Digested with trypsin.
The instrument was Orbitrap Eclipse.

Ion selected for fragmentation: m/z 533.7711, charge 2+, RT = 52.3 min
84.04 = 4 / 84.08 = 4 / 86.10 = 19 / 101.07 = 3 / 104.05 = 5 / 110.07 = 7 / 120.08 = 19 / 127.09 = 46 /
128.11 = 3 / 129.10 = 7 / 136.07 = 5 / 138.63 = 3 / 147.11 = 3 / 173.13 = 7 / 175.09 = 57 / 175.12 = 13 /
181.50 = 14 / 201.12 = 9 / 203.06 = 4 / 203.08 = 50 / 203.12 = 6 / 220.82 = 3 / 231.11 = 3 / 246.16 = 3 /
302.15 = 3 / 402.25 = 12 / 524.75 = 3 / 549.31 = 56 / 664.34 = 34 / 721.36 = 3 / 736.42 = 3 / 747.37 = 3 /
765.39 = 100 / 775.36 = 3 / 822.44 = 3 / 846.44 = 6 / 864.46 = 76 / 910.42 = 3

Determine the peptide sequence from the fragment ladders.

The precursor, m/z 533.7711 with charge state 2+, has neutral mass 1065.528 Da.

Reading from the C-terminal end, the y series starts at water plus a proton (19.018):
y1 175.12: +156.10 = R
y2 246.16: +71.04 = A
y 402.25: +156.09 = a gap (could be R, or G + V, in either order)
y 549.31: +147.06 = F
y 664.34: +115.03 = D
y 765.39: +101.05 = T
y 864.46: +99.07 = V
Step from the last y ion to MH+: 202.07 = a gap (could be A + M, or D + S, in either order)

b ladder from the N-terminus, baseline proton = 1.007:
b2 203.08: +202.07 = a gap (could be A + M, or D + S, in either order)
b3 302.15: +99.07 = V

Sequence with mass gaps: [202.07 Da]VTDF[156.09 Da]AR.

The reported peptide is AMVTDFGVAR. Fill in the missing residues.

202.07 Da is AM, whose residues add up to 202.078.
156.09 Da is GV, whose residues add up to 156.090.
Whole peptide: calculated 1065.528 Da, measured 1065.528.

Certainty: 99%
Fragment matches: y1+ 175.12 | y2+ 246.16 | y4+ 402.25 | y5+ 549.31 | y6+ 664.34 | y7+ 765.39 | y8+ 864.46 | b2+ 203.08 | b3+ 302.15 | y7-H2O+ 747.37 | y8-H2O+ 846.44 | a2+ 175.09 | int. VT-CO 173.13 | int. VT 201.12 | int. MV-CO 203.12 | int. MV 231.11 | imm M 104.05 | imm F 120.08